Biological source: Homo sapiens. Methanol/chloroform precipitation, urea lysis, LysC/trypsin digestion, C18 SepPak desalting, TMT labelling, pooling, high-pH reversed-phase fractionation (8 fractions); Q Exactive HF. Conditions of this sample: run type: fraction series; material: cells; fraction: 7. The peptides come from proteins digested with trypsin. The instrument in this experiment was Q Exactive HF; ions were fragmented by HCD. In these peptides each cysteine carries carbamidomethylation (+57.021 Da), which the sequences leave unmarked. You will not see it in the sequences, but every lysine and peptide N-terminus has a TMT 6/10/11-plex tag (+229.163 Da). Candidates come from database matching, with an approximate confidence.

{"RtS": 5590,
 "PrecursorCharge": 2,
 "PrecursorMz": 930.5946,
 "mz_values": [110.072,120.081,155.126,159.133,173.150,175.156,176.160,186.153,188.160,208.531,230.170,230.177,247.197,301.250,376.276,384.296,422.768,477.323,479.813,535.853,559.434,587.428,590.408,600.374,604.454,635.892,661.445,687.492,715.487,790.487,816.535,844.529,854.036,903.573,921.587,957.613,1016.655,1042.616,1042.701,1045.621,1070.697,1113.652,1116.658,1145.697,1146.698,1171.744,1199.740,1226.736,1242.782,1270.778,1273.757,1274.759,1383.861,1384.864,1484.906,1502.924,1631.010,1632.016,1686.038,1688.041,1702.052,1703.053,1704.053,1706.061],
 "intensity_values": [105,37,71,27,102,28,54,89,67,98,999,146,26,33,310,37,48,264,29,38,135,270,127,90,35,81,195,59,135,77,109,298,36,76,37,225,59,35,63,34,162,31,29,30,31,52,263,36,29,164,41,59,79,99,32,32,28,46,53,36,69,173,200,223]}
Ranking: {"KQELLEALTK": 0.99}
Modified residues: only the fixed ones; Molecular formula: C76[13C]12H153N16[15N]3O23; Theoretical neutral mass: 1859.1700 Da; Mass error: +2.5 ppm; Explained intensity: 69%; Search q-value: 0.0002; Observed mass: 1859.175 Da; Residues the ladder does not order: none
Peak assignments: 376.276 (y1) | 477.323 (y2) | 590.408 (y3) | 661.445 (y4) | 790.487 (y5) | 903.573 (y6) | 1016.655 (y7) | 1145.697 (y8) | 1273.757 (y9) | 587.428 (b1) | 715.487 (b2) | 844.529 (b3) | 957.613 (b4) | 1070.697 (b5) | 535.853 (b5++) | 1199.740 (b6) | 600.374 (b6++) | 1270.778 (b7) | 635.892 (b7++) | 1383.861 (b8) | 1484.906 (b9) | 559.434 (a1) | 687.492 (a2) | 816.535 (a3) | 1042.701 (a5) | 1171.744 (a6) | 1242.782 (a7) | 921.587 (prec-H2O++) | 230.170 (whole tag) | 1146.698 (y8 13C) | 1274.759 (y9 13C) | 1384.864 (b8 13C)